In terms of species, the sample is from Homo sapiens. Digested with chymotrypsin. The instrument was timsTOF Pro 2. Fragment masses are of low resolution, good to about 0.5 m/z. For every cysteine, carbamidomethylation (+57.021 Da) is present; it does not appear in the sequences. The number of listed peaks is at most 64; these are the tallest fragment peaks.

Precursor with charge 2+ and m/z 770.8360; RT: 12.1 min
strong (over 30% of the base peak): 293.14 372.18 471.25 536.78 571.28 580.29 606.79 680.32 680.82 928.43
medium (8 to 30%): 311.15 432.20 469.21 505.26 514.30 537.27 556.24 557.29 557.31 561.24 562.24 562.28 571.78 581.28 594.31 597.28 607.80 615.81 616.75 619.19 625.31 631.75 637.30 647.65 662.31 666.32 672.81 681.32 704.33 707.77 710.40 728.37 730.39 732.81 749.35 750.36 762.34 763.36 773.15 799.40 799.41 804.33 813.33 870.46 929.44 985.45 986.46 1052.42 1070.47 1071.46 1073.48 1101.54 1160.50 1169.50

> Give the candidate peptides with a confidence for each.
{"NEQVKEAEGSSAEY": 0.99}

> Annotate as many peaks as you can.
y2 311.15, y4 469.21, y5 556.24, y8 813.33, y10 1070.47, y11 1169.50, b3 372.18, b4 471.25, b6 728.37, b7 799.41, b8 928.43, b9 985.45, b10^2 536.78, b11^2 580.29, b13^2 680.32, y2-H2O 293.14, y10-H2O 1052.42, b6-H2O 710.40, a5 or b11-H2O^2 571.28, b8 13C 929.44, b9 13C 986.46

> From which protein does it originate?
Nuclear autoantigenic sperm protein (NASP, P49321), residues 622 to 635.

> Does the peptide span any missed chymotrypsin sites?
Zero.

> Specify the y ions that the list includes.
y2, y4, y5, y8, y10 and y11.

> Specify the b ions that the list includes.
b3, b4, b6, b7, b8, b9, b10, b11 and b13.